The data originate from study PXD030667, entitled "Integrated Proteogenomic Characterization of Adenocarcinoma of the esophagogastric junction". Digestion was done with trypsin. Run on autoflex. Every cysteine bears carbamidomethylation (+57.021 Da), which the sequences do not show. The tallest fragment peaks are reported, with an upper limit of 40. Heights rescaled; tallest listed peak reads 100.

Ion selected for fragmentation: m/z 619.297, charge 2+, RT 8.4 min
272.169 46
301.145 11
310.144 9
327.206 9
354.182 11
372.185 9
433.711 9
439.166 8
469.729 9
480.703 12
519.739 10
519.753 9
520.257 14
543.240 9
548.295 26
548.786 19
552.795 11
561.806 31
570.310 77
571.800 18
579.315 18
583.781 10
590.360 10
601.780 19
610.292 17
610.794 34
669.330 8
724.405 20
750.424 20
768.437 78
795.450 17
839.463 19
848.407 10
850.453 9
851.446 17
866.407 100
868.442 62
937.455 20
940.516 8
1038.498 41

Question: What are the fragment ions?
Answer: 272.169 = y2, 439.166 = y3, 866.407 = y7, 433.711 = y7++, 937.455 = y8, 1038.498 = y9, 519.753 = y9++, 583.781 = y10++, 301.145 = b3, 372.185 = b4, 768.437 = y7-H3PO4, 848.407 = y7-H2O, 839.463 = y8-H3PO4, 940.516 = y9-H3PO4, 354.182 = b4-H2O, 868.442 = b9-H3PO4, 570.310 = precursor-H3PO4++, 610.292 = precursor-H2O++, 610.794 = precursor-NH3++

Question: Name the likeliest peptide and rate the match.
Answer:
1. AQTAPTKTS(ph)PR	98%

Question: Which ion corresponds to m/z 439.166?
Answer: At m/z 439.166 the ion is y3, which denotes the last 3 residues (SPR), charge 1+.

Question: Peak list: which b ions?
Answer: b3 and b4.